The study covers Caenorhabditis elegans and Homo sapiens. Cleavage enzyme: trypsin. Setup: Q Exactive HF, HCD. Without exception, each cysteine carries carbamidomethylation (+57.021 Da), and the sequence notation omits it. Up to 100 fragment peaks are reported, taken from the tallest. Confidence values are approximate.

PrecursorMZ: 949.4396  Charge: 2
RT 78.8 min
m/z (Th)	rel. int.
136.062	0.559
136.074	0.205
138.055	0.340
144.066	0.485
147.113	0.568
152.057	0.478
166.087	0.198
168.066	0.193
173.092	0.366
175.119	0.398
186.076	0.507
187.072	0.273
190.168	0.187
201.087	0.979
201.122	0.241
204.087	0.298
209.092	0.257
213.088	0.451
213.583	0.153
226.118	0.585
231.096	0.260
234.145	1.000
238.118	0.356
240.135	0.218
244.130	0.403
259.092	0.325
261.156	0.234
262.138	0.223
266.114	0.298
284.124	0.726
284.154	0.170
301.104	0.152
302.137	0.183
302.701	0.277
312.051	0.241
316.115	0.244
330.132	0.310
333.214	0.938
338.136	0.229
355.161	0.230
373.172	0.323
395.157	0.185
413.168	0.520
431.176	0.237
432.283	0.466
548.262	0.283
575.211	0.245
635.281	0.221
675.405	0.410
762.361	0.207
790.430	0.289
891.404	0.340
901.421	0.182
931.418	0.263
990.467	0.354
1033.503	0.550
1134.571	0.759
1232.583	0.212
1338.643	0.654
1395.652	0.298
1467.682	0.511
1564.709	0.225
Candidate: ETAEEGFTNEDGSVVVSK
Confidence: 99%
Close rivals: n/a
Mods: none
Molecular formula: C79H124N20O34
Theoretical neutral mass: 1896.8589 Da
Precursor error: +3.0 ppm
Ions assigned: {"147.113": "y1", "213.088": "b2-18", "226.118": "internal-GSV-18", "231.096": "b2", "234.145": "y2", "244.130": "internal-GSV", "284.124": "b3-18", "302.137": "b3", "316.115": "internal-EEG", "333.214": "y3", "413.168": "b4-18", "431.176": "b4", "432.283": "y4", "675.405": "y7", "790.430": "y8", "1033.503": "y10", "1134.571": "y11", "1338.643": "y13", "1467.682": "y14"}